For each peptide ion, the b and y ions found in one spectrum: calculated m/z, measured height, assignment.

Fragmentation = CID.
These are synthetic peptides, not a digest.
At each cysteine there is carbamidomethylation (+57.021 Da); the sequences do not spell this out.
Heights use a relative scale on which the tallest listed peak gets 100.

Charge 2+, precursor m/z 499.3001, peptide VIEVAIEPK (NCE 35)
<peaks>
213.160 <29> [b2]
244.166 <7> [y2]
342.202 <17> [b3]
373.208 <19> [y3]
393.224 <5> [y7++]
441.271 <12> [b4]
449.766 <7> [y8++]
486.292 <19> [y4]
512.308 <10> [b5]
557.329 <26> [y5]
625.392 <21> [b6]
656.398 <36> [y6]
754.435 <7> [b7]
785.440 <100> [y7]
</peaks>

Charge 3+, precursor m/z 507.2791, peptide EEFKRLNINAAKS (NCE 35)
<peaks>
234.145 <5> [y2]
259.092 <9> [b2]
359.198 <9> [y7++]
376.219 <5> [y4]
402.224 <9> [b6++]
406.161 <9> [b3]
415.740 <14> [y8++]
459.246 <18> [b7++]
490.262 <73> [y5]
493.791 <9> [y9++]
557.838 <9> [y10++]
572.809 <9> [b9++]
603.346 <9> [y6]
608.328 <9> [b10++]
631.372 <32> [y11++]
643.846 <100> [b11++]
695.894 <5> [y12++]
707.894 <59> [b12++]
</peaks>

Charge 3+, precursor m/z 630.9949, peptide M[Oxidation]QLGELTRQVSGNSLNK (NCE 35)
<peaks>
276.101 <7> [b2]
389.185 <12> [b3]
446.207 <1> [b4]
473.245 <3> [b8++]
537.274 <12> [b9++]
551.802 <5> [y10++]
575.315 <5> [y5]
586.808 <16> [b10++]
602.326 <12> [y11++]
658.835 <13> [b12++]
688.333 <1> [b6]
715.856 <1> [b13++]
719.368 <25> [y7]
723.389 <8> [y13++]
751.900 <100> [y14++]
759.372 <1> [b14++]
808.442 <46> [y15++]
818.437 <5> [y8]
872.471 <6> [y16++]
945.482 <1> [b8]
946.495 <3> [y9]
</peaks>

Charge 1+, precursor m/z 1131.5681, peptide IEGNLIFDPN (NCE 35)
<peaks>
414.198 <3> [b4]
492.209 <8> [y4]
527.282 <8> [b5]
605.293 <5> [y5]
640.366 <18> [b6]
718.377 <2> [y6]
787.435 <8> [b7]
889.441 <3> [y8]
902.462 <100> [b8]
999.515 <2> [b9]
</peaks>

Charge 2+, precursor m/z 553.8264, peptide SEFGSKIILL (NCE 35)
<peaks>
217.082 <28> [b2]
245.186 <41> [y2]
318.653 <3> [b6++]
358.270 <6> [y3]
364.150 <10> [b3]
421.172 <5> [b4]
431.737 <17> [b8++]
445.789 <28> [y8++]
471.354 <4> [y4]
488.279 <82> [b9++]
508.204 <14> [b5]
510.310 <2> [y9++]
599.449 <7> [y5]
636.299 <6> [b6]
686.481 <7> [y6]
743.503 <28> [y7]
749.383 <18> [b7]
862.467 <100> [b8]
890.571 <69> [y8]
975.551 <65> [b9]
</peaks>

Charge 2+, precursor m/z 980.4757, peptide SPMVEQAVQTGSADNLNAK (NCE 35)
<peaks>
316.133 <3> [b3]
332.193 <9> [y3]
415.201 <9> [b4]
445.277 <7> [y4]
544.244 <11> [b5]
559.320 <24> [y5]
609.310 <1> [y12++]
644.828 <2> [y13++]
672.302 <15> [b6]
674.347 <29> [y6]
708.857 <6> [y14++]
743.339 <39> [b7]
745.384 <28> [y7]
773.379 <4> [y15++]
822.913 <6> [y16++]
832.416 <30> [y8]
842.408 <70> [b8]
888.433 <5> [y17++]
889.437 <100> [y9]
936.960 <6> [y18++]
970.466 <23> [b9]
990.485 <77> [y10]
1071.514 <34> [b10]
1118.544 <80> [y11]
1128.535 <13> [b11]
1215.567 <10> [b12]
1217.612 <59> [y12]
1286.604 <10> [b13]
1288.649 <36> [y13]
1401.631 <15> [b14]
1416.708 <21> [y14]
1515.674 <4> [b15]
1545.750 <23> [y15]
1628.758 <12> [b16]
1644.819 <4> [y16]
1742.801 <7> [b17]
1813.839 <4> [b18]
</peaks>

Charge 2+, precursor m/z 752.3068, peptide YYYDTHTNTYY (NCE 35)
<peaks>
327.134 <27> [b2]
345.145 <24> [y2]
446.192 <6> [y3]
490.197 <9> [b3]
529.714 <3> [b8++]
560.235 <3> [y4]
580.238 <30> [b9++]
589.243 <10> [y9++]
605.224 <11> [b4]
661.770 <100> [b10++]
670.775 <6> [y10++]
706.272 <4> [b5]
798.342 <7> [y6]
843.331 <4> [b6]
899.389 <10> [y7]
944.378 <6> [b7]
1014.416 <17> [y8]
1058.421 <16> [b8]
1159.469 <84> [b9]
1177.480 <56> [y9]
1322.532 <29> [b10]
1340.543 <3> [y10]
</peaks>